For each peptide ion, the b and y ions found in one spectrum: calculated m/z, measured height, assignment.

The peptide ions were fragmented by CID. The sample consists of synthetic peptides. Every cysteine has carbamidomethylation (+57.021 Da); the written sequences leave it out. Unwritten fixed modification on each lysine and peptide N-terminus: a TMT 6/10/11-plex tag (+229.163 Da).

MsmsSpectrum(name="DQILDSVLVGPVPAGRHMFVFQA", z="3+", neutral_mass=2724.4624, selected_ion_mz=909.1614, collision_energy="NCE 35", peaks=[(345.20, 50, "b1+"), (365.18, 30, "y3+"), (464.25, 20, "y4+"), (473.26, 40, "b2+"), (518.26, 10, "y8++"), (546.77, 30, "y9++"), (582.29, 10, "y10++"), (586.34, 170, "b3+"), (611.32, 40, "y5+"), (630.82, 170, "y11++"), (680.35, 20, "y12++"), (699.42, 70, "b4+"), (728.88, 80, "y13++"), (742.36, 30, "y6+"), (757.39, 160, "y14++"), (806.92, 70, "y15++"), (814.45, 220, "b5+"), (863.47, 50, "y16++"), (879.42, 1000, "y7+"), (901.48, 10, "b6+"), (913.00, 10, "y17++"), (924.03, 60, "b16++"), (956.52, 70, "y18++"), (992.56, 140, "b17++"), (1000.55, 230, "b7+"), (1014.03, 20, "y19++"), (1035.52, 20, "y8+"), (1058.08, 110, "b18++"), (1070.57, 10, "y20++"), (1092.54, 60, "y9+"), (1113.64, 190, "b8+"), (1127.11, 20, "y21++"), (1131.62, 200, "b19++"), (1163.58, 20, "y10+"), (1181.15, 380, "b20++"), (1191.14, 40, "y22++"), (1212.70, 240, "b9+"), (1254.69, 170, "b21++"), (1260.63, 270, "y11+"), (1269.73, 180, "b10+"), (1359.70, 10, "y12+"), (1456.75, 110, "y13+"), (1465.85, 40, "b12+"), (1513.77, 120, "y14+"), (1612.84, 30, "y15+")])

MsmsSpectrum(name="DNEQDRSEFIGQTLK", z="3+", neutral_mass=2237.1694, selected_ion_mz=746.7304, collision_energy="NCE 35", peaks=[(345.20, 140, "b1+"), (359.74, 20, "y4++"), (376.28, 280, "y1+"), (388.25, 30, "y5++"), (459.24, 80, "b2+"), (489.36, 190, "y2+"), (494.24, 110, "b6++"), (537.75, 50, "b7++"), (588.28, 290, "b3+"), (590.41, 260, "y3+"), (602.28, 310, "b8++"), (675.81, 210, "b9++"), (704.41, 1000, "y10++"), (716.34, 90, "b4+"), (718.47, 210, "y4+"), (732.35, 410, "b10++"), (760.86, 90, "b11++"), (761.92, 40, "y11++"), (775.49, 420, "y5+"), (824.89, 250, "b12++"), (825.95, 240, "y12++"), (831.37, 550, "b5+"), (875.42, 150, "b13++"), (888.57, 120, "y6+"), (890.48, 60, "y13++"), (931.96, 90, "b14++"), (947.50, 580, "y14++"), (987.47, 30, "b6+"), (1035.64, 190, "y7+"), (1164.68, 30, "y8+"), (1203.54, 30, "b8+"), (1251.71, 70, "y9+"), (1350.61, 30, "b9+"), (1407.82, 10, "y10+"), (1463.70, 30, "b10+"), (1520.72, 10, "b11+"), (1648.78, 20, "b12+")])

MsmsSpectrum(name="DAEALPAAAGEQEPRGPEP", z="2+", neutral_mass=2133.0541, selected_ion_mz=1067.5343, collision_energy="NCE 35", peaks=[(345.20, 80, "b1+"), (416.23, 60, "b2+"), (545.28, 330, "b3+"), (555.29, 30, "y5+"), (616.31, 520, "b4+"), (652.34, 310, "y6+"), (729.40, 620, "b5+"), (781.38, 20, "y7+"), (826.45, 30, "b6+"), (868.44, 110, "b15++"), (896.96, 30, "b16++"), (897.49, 80, "b7+"), (909.44, 70, "y8+"), (945.48, 30, "b17++"), (968.53, 90, "b8+"), (1010.00, 640, "b18++"), (1038.49, 20, "y9+"), (1039.56, 80, "b9+"), (1095.51, 110, "y10+"), (1096.58, 60, "b10+"), (1166.54, 120, "y11+"), (1225.63, 70, "b11+"), (1237.58, 80, "y12+"), (1308.62, 70, "y13+"), (1353.68, 40, "b12+"), (1405.67, 1000, "y14+"), (1482.73, 190, "b13+"), (1518.75, 90, "y15+"), (1589.79, 100, "y16+"), (1718.83, 30, "y17+"), (1789.87, 60, "y18+")])

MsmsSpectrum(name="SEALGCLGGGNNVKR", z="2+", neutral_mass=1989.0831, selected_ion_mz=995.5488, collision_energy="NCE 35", peaks=[(446.24, 459, "b2+"), (517.28, 588, "b3+"), (532.38, 141, "y2+"), (572.34, 71, "y9++"), (630.37, 365, "b4+"), (631.45, 200, "y3+"), (680.87, 47, "y11++"), (687.39, 235, "b5+"), (737.41, 129, "y12++"), (745.49, 141, "y4+"), (772.93, 612, "y13++"), (837.45, 59, "y14++"), (847.42, 482, "b6+"), (859.53, 129, "y5+"), (908.49, 765, "b14++"), (916.55, 635, "y6+"), (960.50, 306, "b7+"), (973.57, 1000, "y7+"), (1017.52, 200, "b8+"), (1030.60, 459, "y8+"), (1074.55, 47, "b9+"), (1143.68, 259, "y9+"), (1245.61, 106, "b11+"), (1303.71, 165, "y10+"), (1359.65, 94, "b12+"), (1360.73, 670, "y11+"), (1458.72, 129, "b13+"), (1473.82, 188, "y12+"), (1544.85, 165, "y13+"), (1673.90, 59, "y14+"), (1815.98, 353, "b14+")])

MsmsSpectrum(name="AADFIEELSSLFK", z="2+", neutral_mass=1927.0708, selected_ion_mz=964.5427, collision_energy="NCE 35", peaks=[(301.21, 80, "b1+"), (372.24, 120, "b2+"), (376.28, 320, "y1+"), (462.29, 10, "y6++"), (487.27, 910, "b3+"), (523.34, 400, "y2+"), (526.81, 20, "y7++"), (634.34, 320, "b4+"), (636.43, 180, "y3+"), (647.88, 10, "y9++"), (721.41, 20, "y10++"), (723.46, 250, "y4+"), (747.42, 390, "b5+"), (778.92, 20, "y11++"), (810.49, 460, "y5+"), (814.44, 30, "y12++"), (876.47, 360, "b6+"), (923.58, 420, "y6+"), (1005.51, 440, "b7+"), (1052.62, 320, "y7+"), (1118.59, 330, "b8+"), (1181.66, 480, "y8+"), (1205.63, 160, "b9+"), (1292.66, 60, "b10+"), (1294.75, 230, "y9+"), (1405.74, 70, "b11+"), (1441.81, 1000, "y10+"), (1552.81, 190, "b12+"), (1556.84, 130, "y11+"), (1627.88, 140, "y12+")])

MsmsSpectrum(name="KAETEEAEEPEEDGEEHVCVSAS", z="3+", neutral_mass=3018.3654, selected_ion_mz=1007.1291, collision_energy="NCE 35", peaks=[(394.26, 50, "b3++"), (444.70, 20, "y8++"), (509.22, 90, "y9++"), (523.22, 20, "y5+"), (573.82, 210, "b6++"), (587.43, 30, "b1+"), (595.24, 20, "y11++"), (609.34, 180, "b7++"), (622.29, 20, "y6+"), (658.47, 20, "b2+"), (659.76, 40, "y12++"), (673.86, 490, "b8++"), (724.29, 60, "y13++"), (738.39, 1000, "b9++"), (759.35, 70, "y7+"), (772.81, 80, "y14++"), (786.91, 90, "b10++"), (787.51, 110, "b3+"), (837.33, 160, "y15++"), (851.43, 140, "b11++"), (888.39, 90, "y8+"), (901.85, 150, "y16++"), (915.95, 110, "b12++"), (937.37, 40, "y17++"), (973.47, 560, "b13++"), (1017.60, 30, "b5+"), (1066.42, 220, "y19++"), (1074.45, 140, "y10+"), (1116.94, 50, "y20++"), (1131.02, 150, "b16++"), (1146.64, 40, "b6+"), (1189.48, 60, "y11+"), (1199.55, 180, "b17++"), (1217.68, 50, "b7+"), (1249.08, 60, "b18++"), (1318.52, 30, "y12+"), (1329.10, 40, "b19++"), (1346.72, 90, "b8+"), (1378.63, 50, "b20++"), (1422.15, 20, "b21++"), (1447.56, 30, "y13+"), (1475.76, 190, "b9+"), (1544.62, 180, "y14+"), (1673.66, 30, "y15+"), (1873.74, 10, "y17+")])

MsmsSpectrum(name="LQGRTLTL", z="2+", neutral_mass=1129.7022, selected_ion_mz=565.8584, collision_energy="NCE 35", peaks=[(233.15, 173, "y2+"), (342.72, 293, "b4++"), (343.25, 480, "b1+"), (393.25, 213, "b5++"), (447.28, 27, "y4+"), (449.79, 333, "b6++"), (471.31, 267, "b2+"), (500.31, 1000, "b7++"), (528.33, 107, "b3+"), (603.38, 27, "y5+"), (660.40, 240, "y6+"), (684.44, 80, "b4+"), (785.48, 13, "b5+"), (788.46, 707, "y7+"), (898.57, 67, "b6+"), (999.61, 13, "b7+")])